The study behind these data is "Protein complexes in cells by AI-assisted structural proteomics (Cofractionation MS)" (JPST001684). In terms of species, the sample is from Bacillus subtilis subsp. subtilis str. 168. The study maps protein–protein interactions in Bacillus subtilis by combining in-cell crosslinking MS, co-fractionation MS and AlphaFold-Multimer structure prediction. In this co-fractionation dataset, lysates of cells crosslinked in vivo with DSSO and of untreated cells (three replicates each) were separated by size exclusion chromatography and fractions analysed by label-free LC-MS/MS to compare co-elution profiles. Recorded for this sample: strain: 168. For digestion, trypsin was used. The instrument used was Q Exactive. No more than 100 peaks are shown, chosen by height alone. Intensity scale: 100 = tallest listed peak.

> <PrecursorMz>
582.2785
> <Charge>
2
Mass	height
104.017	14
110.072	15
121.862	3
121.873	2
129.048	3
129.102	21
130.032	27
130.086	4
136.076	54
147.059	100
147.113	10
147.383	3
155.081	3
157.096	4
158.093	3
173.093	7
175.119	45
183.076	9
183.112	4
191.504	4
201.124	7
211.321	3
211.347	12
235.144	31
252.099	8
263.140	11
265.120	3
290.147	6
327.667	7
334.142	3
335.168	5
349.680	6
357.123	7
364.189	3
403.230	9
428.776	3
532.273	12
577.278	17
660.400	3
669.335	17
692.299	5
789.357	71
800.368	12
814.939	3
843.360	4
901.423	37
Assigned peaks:
immonium H 110.072
immonium Y 136.076
y1-NH3+ 158.093
y1+ 175.119
a2+ 235.144
b2+ 263.140
internal-YT 265.120
y2+ 290.147
y5++ 335.168
b3+ 364.189
y3+ 403.230
y4+ 532.273
y5+ 669.335
y6+ 800.368
y7+ 901.423
ID: VYTMHEIDR - confident, 99%
PTMs: none
Monoisotopic mass: 1162.5441 Da
Precursor error: -1.4 ppm
Explained intensity: 41%
Bonds covered: 7 of 8
Protein: Arginase (rocF, P39138)
Neutral mass: 1162.542 Da
Residues whose order the peaks leave open: V1-Y2